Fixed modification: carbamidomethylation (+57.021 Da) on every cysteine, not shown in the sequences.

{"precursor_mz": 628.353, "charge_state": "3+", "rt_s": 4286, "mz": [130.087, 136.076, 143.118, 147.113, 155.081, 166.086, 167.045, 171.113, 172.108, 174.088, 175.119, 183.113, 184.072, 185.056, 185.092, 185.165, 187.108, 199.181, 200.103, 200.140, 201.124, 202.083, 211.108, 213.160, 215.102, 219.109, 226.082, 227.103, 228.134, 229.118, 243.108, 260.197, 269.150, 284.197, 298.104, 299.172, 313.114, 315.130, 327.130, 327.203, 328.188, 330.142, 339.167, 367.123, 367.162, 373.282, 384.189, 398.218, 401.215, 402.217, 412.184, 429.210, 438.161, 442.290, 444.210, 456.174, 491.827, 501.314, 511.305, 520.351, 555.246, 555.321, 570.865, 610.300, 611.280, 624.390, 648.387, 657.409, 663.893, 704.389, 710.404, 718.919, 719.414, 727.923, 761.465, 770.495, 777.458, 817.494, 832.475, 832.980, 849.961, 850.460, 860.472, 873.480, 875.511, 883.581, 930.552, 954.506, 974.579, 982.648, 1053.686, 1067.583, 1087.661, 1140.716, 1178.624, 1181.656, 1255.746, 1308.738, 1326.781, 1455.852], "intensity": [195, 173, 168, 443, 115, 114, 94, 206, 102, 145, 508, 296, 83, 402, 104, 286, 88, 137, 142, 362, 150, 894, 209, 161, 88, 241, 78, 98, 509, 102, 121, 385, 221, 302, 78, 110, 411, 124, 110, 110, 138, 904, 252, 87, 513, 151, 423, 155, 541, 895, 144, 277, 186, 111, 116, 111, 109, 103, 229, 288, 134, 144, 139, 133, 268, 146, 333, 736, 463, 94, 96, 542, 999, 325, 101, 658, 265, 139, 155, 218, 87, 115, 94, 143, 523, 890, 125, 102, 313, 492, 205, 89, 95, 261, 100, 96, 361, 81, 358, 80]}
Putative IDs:
1) SNQVQADSAVLLHFILK [very high]
Elemental formula: C85H139N23O25
Theoretical neutral mass: 1882.0312 Da
Explained intensity: 63%
Cleavages seen: 15 of 16
Measured neutral mass: 1882.037 Da
Order not shown by the fragments: S1-N2
Assigned peaks:
719.414	y13-NH3++
330.142	b3
202.083	b2
883.581	y7
657.409	y5
770.495	y6
718.919	y13-H2O++
401.215	a4
228.134	int QV
982.648	y8
663.893	y12++
147.113	y1
313.114	b3-NH3
185.056	b2-NH3
260.197	y2
200.140	int QV-CO
1255.746	y11
1326.781	y12
727.923	y13++
284.197	int AVL
520.351	y4
185.165	int VL-CO
429.210	b4
611.280	b6-NH3
777.458	y14++
1140.716	y10
511.305	int LLHF
832.980	y15-NH3++
171.113	int AV
1053.686	y9
130.087	y1-NH3
143.118	int AV-CO
213.160	int VL
832.475	y15-H2O++
398.218	int LHF
373.282	y3
174.088	a2
412.184	b4-NH3
200.103	int QA
570.865	y10++
610.300	b6-H2O
315.130	int QAD
243.108	int NQ
442.290	y7++
299.172	int VQA
491.827	y8++
172.108	int QA-CO
184.072	b2-H2O

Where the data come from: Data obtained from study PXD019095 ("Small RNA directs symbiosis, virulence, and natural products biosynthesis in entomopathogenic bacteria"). Organism of origin: Photorhabdus laumondii. Peptides were generated by digestion with trypsin. Mass spectrometer used: Q Exactive.